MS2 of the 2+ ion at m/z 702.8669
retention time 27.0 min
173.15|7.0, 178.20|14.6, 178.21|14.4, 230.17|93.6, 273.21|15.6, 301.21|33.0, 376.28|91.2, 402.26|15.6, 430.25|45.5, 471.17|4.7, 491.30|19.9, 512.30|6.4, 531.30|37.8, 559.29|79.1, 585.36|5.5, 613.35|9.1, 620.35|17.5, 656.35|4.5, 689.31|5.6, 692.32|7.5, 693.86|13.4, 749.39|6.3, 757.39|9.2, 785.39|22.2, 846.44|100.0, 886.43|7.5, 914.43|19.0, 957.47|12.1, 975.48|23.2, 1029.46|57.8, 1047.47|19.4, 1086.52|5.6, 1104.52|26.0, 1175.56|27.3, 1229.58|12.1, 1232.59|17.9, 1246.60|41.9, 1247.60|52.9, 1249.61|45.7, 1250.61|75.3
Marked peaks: y1 = 376.28, y2 = 491.30, y3 = 620.35, y4 = 749.39, y5 = 846.44, y6 = 975.48, y7 = 1104.52, b1 = 301.21, b2 = 430.25, b3 = 559.29, b4 = 656.35, b5 = 785.39, b6 = 914.43, b7 = 1029.46, y6-H2O = 957.47, y7-H2O = 1086.52, a1 = 273.21, a2 = 402.26, a3 = 531.30, a5 = 757.39, a6 = 886.43, precursor-H2O^2+ = 693.86, int PEED = 471.17, tag ion = 230.17
Match: (+229.16)-AEEPEEDK(+229.16) (confident)
Modified residues: a TMT 6/10/11-plex tag on the N-terminus and a TMT 6/10/11-plex tag on K8
Chemical formula: C54[13C]8H99N11[15N]2O23
Precursor mass error: +0.5 ppm
Explained intensity: 68%
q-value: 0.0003
From protein: Protein Noxp20 (Fam114a1, Q9D281)
Precursor neutral mass: 1403.719 Da
Residues the ladder does not order: none

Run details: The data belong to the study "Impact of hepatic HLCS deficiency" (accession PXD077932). The sample material stems from Mus musculus. Experimental condition: run type: fraction series; material: liver; genotype: Hlcs floxed; time: 24 h fasted; tmt mix: eGFP-injected control and iCre-injected Hlcs liver knockout; fraction: 17. Enzyme: trypsin. Peptides were fragmented with HCD and the spectra were recorded on Orbitrap Fusion Lumos.